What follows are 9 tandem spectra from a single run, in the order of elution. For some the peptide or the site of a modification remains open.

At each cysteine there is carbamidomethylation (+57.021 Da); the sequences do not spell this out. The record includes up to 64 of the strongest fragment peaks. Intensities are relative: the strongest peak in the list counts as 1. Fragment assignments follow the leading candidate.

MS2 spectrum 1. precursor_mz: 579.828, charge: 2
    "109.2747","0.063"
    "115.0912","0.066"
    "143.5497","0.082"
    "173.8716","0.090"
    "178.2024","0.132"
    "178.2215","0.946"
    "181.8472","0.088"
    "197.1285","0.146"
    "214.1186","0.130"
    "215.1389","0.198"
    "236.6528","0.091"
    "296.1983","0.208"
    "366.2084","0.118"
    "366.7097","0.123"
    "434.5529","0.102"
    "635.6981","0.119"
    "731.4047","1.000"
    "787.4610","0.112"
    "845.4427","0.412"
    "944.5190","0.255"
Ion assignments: 731.4047 is y6+; 845.4427 is y7+; 944.5190 is y8+; 296.1983 is b3-H2O+; 215.1389 is b2+; 197.1285 is b2-H2O+; 214.1186 is int VN; 366.2084 is y6++
Top hit: LTVNPGTK[+114.0429]SK (80%) / LTVNPGTKSK[+114.0429] (10%)
Positional isomers that this scan does not fully resolve.
Taxon: Homo sapiens

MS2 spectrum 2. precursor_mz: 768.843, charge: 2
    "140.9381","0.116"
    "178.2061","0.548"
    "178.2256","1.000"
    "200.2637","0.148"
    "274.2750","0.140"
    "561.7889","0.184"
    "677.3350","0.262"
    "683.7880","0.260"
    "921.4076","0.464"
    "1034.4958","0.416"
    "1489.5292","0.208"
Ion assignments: 921.4076 is y6+; 1034.4958 is y7+; 677.3350 is y4+; 683.7880 is y10++
Top hit: VAGDCLDEK[+114.0429]QCK (65%) / VAGDCLDEKQCK[+114.0429] (25%)
Positional isomers that this scan does not fully resolve.
Taxon: Homo sapiens

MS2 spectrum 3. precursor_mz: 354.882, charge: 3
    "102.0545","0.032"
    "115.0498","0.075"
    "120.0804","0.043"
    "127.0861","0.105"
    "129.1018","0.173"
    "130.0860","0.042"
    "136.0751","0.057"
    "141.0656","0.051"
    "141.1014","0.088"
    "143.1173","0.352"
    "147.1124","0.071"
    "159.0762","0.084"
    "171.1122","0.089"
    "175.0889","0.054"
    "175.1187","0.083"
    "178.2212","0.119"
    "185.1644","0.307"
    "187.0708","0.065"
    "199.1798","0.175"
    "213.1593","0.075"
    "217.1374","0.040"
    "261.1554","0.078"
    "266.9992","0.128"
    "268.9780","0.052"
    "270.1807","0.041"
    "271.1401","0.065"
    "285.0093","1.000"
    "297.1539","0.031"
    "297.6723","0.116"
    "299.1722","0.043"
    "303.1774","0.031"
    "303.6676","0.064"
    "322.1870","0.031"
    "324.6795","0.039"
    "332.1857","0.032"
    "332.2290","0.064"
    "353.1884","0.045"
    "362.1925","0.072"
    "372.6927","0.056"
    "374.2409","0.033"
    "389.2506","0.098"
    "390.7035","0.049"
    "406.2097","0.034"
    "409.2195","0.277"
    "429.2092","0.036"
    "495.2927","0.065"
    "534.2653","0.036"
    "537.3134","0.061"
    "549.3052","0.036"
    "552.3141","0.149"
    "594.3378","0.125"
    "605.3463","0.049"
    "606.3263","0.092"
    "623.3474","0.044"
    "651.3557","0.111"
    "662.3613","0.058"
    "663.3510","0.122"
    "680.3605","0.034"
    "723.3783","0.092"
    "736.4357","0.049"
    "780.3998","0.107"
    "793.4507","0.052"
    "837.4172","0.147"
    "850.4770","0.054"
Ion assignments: 185.1644 is a2+; 129.1018 is y1-H2O+; 552.3141 is y3+; 663.3510 is y4-NH3+; 389.2506 is y2+; 213.1593 is b2+; 147.1124 is y1+; 662.3613 is y4-H2O+; 136.0751 is imm Y; 850.4770 is y6+; 793.4507 is y5+; 130.0860 is y1-NH3+; 270.1807 is b3+
Top hit: IVGLQYK[+114.0429]K (99%)
Cleavages seen: 5 of 7

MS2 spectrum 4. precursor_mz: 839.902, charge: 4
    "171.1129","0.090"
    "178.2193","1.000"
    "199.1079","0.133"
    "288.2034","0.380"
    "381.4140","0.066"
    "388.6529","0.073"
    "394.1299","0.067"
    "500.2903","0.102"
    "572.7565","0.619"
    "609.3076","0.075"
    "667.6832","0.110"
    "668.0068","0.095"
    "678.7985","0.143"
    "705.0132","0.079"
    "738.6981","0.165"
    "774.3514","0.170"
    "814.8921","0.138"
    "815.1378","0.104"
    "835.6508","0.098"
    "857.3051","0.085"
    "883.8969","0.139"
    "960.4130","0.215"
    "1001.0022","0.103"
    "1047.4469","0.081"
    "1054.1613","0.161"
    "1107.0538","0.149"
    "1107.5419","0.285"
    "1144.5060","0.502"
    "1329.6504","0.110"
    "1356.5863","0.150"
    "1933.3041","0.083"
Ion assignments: 572.7565 is y10++; 1144.5060 is y10+; 288.2034 is y2+; 960.4130 is y8+; 774.3514 is y6+; 1356.5863 is y12+; 1107.0538 is b19++; 678.7985 is y12++; 883.8969 is y15++; 199.1079 is b2+; 667.6832 is b17+++; 1001.0022 is b17++; 500.2903 is y4+; 835.6508 is p-NH3++++; 171.1129 is a2+; 1047.4469 is y9+
Top hit: TPSSDVLVFDYTKHPAK[+114.0429]PDPSGECNPDLR (75%) / TPSSDVLVFDYTK[+114.0429]HPAKPDPSGECNPDLR (15%)
Positional isomers that this scan does not fully resolve.
Taxon: Homo sapiens

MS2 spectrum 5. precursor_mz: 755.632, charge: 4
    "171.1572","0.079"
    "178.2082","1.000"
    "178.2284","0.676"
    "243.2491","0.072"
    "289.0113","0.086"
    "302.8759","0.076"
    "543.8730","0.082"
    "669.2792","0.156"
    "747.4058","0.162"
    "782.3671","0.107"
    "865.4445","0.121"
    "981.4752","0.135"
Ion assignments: 747.4058 is b7+; 669.2792 is y5+; 782.3671 is y6+
Top hit: SALTVQFVQGIFVEK[+114.0429]YDPTIEDSYR (60%)

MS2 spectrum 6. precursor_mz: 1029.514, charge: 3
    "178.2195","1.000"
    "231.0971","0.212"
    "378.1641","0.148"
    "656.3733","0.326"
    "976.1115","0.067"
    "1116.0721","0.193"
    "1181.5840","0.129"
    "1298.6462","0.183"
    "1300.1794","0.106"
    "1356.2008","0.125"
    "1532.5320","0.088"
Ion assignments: 656.3733 is y6+; 231.0971 is b2+; 1116.0721 is y19++; 1298.6462 is y22++; 378.1641 is b3+; 1181.5840 is y20++
Top hit: TEFLSFMNTELAAFTK[+114.0429]NQKDPGVLDR (40%) / TEFLSFMNTELAAFTKNQK[+114.0429]DPGVLDR (20%)
Positional isomers that this scan does not fully resolve.

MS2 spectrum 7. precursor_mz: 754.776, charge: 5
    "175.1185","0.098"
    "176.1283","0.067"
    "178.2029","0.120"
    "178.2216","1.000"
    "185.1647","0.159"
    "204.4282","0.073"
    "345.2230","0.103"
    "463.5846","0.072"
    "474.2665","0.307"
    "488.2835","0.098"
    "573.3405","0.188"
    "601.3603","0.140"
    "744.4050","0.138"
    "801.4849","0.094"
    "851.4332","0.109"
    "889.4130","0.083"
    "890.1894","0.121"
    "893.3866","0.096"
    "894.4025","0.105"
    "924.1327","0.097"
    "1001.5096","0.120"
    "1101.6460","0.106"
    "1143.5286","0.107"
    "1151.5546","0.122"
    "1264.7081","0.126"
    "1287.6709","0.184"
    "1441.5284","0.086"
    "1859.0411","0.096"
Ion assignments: 474.2665 is y4+; 573.3405 is y5+; 185.1647 is a2+; 1001.5096 is b8+; 851.4332 is y7+; 1143.5286 is y9+; 345.2230 is y3+; 175.1185 is y1+
Top hit: VLDFEHFLPMLQTVAKNK[+114.0429]DQGTYEDYVEGLR (30%) / VLDFEHFLPMLQTVAK[+114.0429]NKDQGTYEDYVEGLR (30%)
Positional isomers that this scan does not fully resolve.

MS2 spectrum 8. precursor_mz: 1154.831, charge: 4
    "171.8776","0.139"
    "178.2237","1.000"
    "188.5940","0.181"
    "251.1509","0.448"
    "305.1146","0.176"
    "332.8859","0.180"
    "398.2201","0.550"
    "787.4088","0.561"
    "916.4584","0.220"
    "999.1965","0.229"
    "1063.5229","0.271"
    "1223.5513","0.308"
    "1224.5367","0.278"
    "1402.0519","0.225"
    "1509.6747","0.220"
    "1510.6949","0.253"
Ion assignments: 787.4088 is y7+; 398.2201 is b3+; 251.1509 is b2+; 1223.5513 is y10+; 1063.5229 is y9+; 916.4584 is y8+; 1509.6747 is y13+
Top hit: IHFPLATYAPVISAEK[+114.0429]AYHEQLTVAEITNACFEPANQMVK (60%)

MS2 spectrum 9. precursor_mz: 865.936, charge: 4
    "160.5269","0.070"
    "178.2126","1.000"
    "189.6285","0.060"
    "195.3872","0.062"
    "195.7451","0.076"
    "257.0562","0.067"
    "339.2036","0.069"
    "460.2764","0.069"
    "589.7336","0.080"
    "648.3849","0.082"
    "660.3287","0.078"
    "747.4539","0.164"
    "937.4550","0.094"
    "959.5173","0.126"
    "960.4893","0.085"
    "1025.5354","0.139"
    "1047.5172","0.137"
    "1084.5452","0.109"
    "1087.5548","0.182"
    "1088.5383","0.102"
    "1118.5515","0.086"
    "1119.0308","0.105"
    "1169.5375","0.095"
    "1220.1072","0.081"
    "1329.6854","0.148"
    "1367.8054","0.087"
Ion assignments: 1087.5548 is y8+; 747.4539 is b8+; 1329.6854 is y9+; 1025.5354 is b10+; 1118.5515 is y17++; 648.3849 is b7+; 660.3287 is y5+
Top hit: GAHGIIVVYDVTDQESYANVK[+114.0429]QWLQEIDR (90%)
Cleavages seen: 7 of 28
Taxon: Homo sapiens

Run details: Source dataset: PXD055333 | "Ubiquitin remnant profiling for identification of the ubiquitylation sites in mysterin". Sample from Homo sapiens. Conditions of this sample: strain: HEK293T; material: cells; extract: K-ε-GG ubiquitin remnant peptide enrichment. Enzyme: trypsin. The instrument in this experiment was Orbitrap Fusion Lumos; ions were fragmented by HCD.